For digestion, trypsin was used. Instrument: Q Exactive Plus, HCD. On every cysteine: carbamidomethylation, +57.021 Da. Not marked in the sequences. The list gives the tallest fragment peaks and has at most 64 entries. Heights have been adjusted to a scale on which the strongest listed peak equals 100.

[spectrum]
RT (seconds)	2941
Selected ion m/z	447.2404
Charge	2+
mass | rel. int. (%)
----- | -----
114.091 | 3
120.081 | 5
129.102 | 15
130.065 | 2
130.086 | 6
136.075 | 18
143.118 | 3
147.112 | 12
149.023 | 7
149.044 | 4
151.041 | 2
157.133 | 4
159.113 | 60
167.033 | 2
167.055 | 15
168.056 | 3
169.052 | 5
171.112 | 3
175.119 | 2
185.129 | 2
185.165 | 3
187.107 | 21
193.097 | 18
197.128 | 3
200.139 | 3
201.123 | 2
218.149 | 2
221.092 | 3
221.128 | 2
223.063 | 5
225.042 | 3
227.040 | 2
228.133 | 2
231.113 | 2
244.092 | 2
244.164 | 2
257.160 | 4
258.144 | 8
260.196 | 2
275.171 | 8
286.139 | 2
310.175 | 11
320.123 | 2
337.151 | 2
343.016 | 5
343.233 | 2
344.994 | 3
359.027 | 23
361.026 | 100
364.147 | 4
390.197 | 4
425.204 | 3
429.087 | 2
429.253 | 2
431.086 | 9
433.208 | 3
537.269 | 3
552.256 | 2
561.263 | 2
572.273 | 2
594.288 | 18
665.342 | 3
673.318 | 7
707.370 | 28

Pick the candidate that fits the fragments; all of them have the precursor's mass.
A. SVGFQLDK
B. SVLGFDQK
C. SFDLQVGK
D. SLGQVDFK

Answer: B

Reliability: 99%
Ions assigned:
a2	159.113
y6	707.370
b2	187.107
y5	594.288
y1-18	129.102
y1	147.112
y2	275.171
y2-17	258.144
y1-17	130.086
immonium F	120.081
y2-18	257.160
y3	390.197
internal-LGFD	433.208
y4	537.269
internal-GFD	320.123